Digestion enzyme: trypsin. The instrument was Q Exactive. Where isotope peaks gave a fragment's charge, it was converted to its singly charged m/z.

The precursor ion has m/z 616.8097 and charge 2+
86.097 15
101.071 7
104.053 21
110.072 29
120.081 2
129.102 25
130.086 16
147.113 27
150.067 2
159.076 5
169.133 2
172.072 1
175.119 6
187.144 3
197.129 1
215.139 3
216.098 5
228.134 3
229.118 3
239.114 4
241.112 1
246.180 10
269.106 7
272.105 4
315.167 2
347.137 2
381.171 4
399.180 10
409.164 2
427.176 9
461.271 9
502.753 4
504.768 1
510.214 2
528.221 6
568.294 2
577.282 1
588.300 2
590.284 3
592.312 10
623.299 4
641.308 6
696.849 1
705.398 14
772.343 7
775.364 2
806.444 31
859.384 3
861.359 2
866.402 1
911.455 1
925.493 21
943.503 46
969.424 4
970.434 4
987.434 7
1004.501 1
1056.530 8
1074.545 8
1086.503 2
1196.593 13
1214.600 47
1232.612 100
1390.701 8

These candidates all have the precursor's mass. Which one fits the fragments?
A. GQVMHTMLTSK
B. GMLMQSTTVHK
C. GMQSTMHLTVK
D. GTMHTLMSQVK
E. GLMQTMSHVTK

D
Matched ions (b and y): 3 for A, 3 for B, 5 for C, 17 for D and 3 for E.

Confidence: 0.99
Peak assignments: 86.097 (imm(L/I)), 101.071 (imm(Q)), 104.053 (imm(M)), 110.072 (imm(H)), 129.102 (y1-H2O), 130.086 (y1-NH3), 147.113 (y1), 159.076 (b2), 187.144 (int TL-CO), 197.129 (int TL-H2O), 215.139 (int TL), 216.098 (int SQ), 228.134 (int QV), 239.114 (int HT), 241.112 (int MH-CO), 246.180 (y2), 269.106 (int MH), 272.105 (b3-H2O), 315.167 (int SQV), 347.137 (int MSQ), 399.180 (a4), 409.164 (b4-H2O), 427.176 (b4), 461.271 (y4), 510.214 (b5-H2O), 528.221 (b5), 588.300 (y10++), 592.312 (y5), 623.299 (b6-H2O), 641.308 (b6), 705.398 (y6), 772.343 (b7), 806.444 (y7), 859.384 (b8), 925.493 (y8-H2O), 943.503 (y8), 969.424 (b9-H2O), 970.434 (b9-H2O M+1), 987.434 (b9), 1056.530 (y9-H2O), 1074.545 (y9), 1086.503 (b10), 1232.612 (precursor)